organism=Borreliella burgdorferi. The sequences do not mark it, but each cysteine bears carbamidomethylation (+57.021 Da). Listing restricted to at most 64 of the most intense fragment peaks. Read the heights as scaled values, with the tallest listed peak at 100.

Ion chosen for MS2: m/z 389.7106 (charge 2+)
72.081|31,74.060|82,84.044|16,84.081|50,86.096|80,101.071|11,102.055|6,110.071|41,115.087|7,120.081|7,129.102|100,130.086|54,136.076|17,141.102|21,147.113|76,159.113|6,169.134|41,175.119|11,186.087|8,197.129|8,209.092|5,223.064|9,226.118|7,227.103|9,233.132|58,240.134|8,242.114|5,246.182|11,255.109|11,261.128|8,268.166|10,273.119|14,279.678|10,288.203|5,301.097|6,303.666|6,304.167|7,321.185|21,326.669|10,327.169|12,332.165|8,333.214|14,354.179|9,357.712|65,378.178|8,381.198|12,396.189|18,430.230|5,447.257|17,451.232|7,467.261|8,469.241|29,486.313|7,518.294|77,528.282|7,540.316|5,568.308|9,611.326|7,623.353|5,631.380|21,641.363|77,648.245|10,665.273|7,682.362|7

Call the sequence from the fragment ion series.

A neutral mass of 777.407 Da follows from the precursor at m/z 389.7106 with charge 2+.

Reading from the C-terminal end, the y series starts at water plus a proton (19.018):
y1 147.113: +128.095 = K
y2 246.182: +99.069 = V
y3 333.214: +87.032 = S
y4 447.257: +114.043 = N
y5 518.294: +71.037 = A
y6 631.380: +113.086 = L/I
Taking the last y ion from MH+ leaves 147.03 = M(+15.99)

b series, read from the N-terminus, starting from a proton (1.007):
b2 261.128: +260.121 = a gap that could be L/I + M(+15.99), or P + Y
b3 332.165: +71.037 = A

This spectrum was matched to M[Oxidation]LANSVK, which has a computed mass of 777.405 Da. These steps cannot tell L from I.

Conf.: near certain
Assigned peaks: V immonium (72.081) | K-NH3 immonium (84.081) | L/I immonium (86.096) | y1-H2O (129.102) | y1-NH3 (130.086) | y1 (147.113) | b2-CH4SO (197.129) | a2 (233.132) | y2 (246.182) | int(ANS-H2O) (255.109) | b2 (261.128) | b3-CH4SO (268.166) | int(ANS) (273.119) | a3 (304.167) | b3 (332.165) | y3 (333.214) | prec-CH4SO(2+) (357.712) | prec-NH3(2+) (381.198) | y4-NH3 (430.230) | y4 (447.257) | b5-CH4SO (469.241) | y5 (518.294) | b6-CH4SO (568.308) | y6 (631.380)